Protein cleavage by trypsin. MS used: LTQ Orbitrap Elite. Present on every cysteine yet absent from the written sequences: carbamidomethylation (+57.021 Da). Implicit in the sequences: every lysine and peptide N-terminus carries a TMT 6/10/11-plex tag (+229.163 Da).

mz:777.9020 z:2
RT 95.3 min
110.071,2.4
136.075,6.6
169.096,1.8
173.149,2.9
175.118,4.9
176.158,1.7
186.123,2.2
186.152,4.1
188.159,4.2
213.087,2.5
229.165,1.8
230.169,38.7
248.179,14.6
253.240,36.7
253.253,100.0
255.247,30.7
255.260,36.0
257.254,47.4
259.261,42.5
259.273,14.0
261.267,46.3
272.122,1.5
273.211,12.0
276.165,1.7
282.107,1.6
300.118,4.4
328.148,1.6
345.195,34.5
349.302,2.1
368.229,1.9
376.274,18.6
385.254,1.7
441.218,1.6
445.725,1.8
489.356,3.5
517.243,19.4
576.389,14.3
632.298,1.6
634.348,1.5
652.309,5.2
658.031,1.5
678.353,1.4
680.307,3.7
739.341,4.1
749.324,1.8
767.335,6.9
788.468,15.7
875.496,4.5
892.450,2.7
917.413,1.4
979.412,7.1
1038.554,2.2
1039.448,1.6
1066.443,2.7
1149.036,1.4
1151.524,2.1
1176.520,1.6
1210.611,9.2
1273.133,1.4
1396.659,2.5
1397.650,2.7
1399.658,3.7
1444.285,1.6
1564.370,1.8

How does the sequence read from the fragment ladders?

The neutral mass is 1553.789 Da for the 2+ precursor at m/z 777.9020.

y ions in order from the C-terminus, measured from water plus a proton (19.018):
y1 376.274: +357.256 = K(+229.16)
y2 489.356: +113.082 = L/I
y3 576.389: +87.033 = S
y5 788.468: +212.079 = a gap (could be D + P, in either order)
y6 875.496: +87.028 = S
y7 1038.554: +163.058 = Y
y9 1210.611: +172.057 = a gap (could be D + G, in either order)
MH+ minus the last y ion: 344.19 = maybe D, after taking off the terminal +229.16

Series: b; read from: N-terminus; start: a proton (1.007):
b1 345.195: +344.188 = maybe D, after taking off the terminal +229.16
b3 517.243: +172.048 = a gap (could be D + G, in either order)
b4 680.307: +163.064 = Y
b5 767.335: +87.028 = S
b7 979.412: +212.077 = a gap (could be D + P, in either order)
b8 1066.443: +87.031 = S
Remaining mass between the last b ion and MH+ - H2O: 470.34 = a gap (could be K(+229.16) + L/I, in either order)

So far the sequence reads [gap 344.188][gap 172.048]YS[gap 212.077]SLK, with masses in place of the unread parts. I and L are not distinguished.

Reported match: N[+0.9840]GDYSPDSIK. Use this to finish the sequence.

[+229.1629]-N[+0.9840] accounts for the 344.188 gap (calc. 344.190).
GD accounts for the 172.048 gap (calc. 172.048).
PD accounts for the 212.077 gap (calc. 212.080).
The peptide's calculated mass is 1553.798 Da.

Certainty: almost certain, 99%
Fragment matches: 376.27 y1, 489.36 y2, 576.39 y3, 788.47 y5, 875.50 y6, 1038.55 y7, 1210.61 y9, 345.20 b1, 517.24 b3, 680.31 b4, 767.34 b5, 979.41 b7, 1066.44 b8, 749.32 b5-H2O, 652.31 a4, 739.34 a5, 282.11 internal-SPD-H2O, 300.12 internal-SPD, 136.08 imm Y, 230.17 tag ion